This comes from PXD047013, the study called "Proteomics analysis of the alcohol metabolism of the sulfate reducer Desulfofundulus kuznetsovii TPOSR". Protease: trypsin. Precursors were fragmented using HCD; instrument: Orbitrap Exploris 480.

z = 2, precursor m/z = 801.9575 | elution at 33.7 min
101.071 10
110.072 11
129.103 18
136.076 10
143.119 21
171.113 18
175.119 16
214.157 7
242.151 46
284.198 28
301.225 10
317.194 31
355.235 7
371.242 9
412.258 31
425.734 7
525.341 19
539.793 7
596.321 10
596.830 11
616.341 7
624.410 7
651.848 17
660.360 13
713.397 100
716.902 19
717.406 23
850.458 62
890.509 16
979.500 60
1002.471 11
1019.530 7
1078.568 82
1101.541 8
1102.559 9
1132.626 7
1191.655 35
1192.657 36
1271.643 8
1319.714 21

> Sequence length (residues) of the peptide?
15 residues long.

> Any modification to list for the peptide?
No modifications to list.

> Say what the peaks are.
y1+ 175.119 | y3+ 317.194 | y6+ 616.341 | y7+ 713.397 | y8+ 850.458 | y8++ 425.734 | y9+ 979.500 | y10+ 1078.568 | y10++ 539.793 | y11+ 1191.655 | y12+ 1319.714 | y12++ 660.360 | y13++ 716.902 | b2+ 171.113 | b3+ 284.198 | b4+ 412.258 | b5+ 525.341 | b6+ 624.410 | b8+ 890.509 | y12-NH3++ 651.848 | a2+ 143.119 | IQ-CO internal 214.157 | IQ internal 242.151 | IIQ internal 355.235 | Imm-Q 101.071 | Imm-H 110.072 | y13++ iso1 717.406 | y11+ iso1 1192.657

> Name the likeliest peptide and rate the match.
GIIQIVEHPALDAAR [99%]

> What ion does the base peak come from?
m/z 713.397 represents y7+, namely the last 7 residues (PALDAAR), charge 1+.

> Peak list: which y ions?
y1, y3, y6, y7, y8, y9, y10, y11, y12 and y13.

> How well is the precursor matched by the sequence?
We calculate m/z 801.9517, so the error is +7.2 ppm.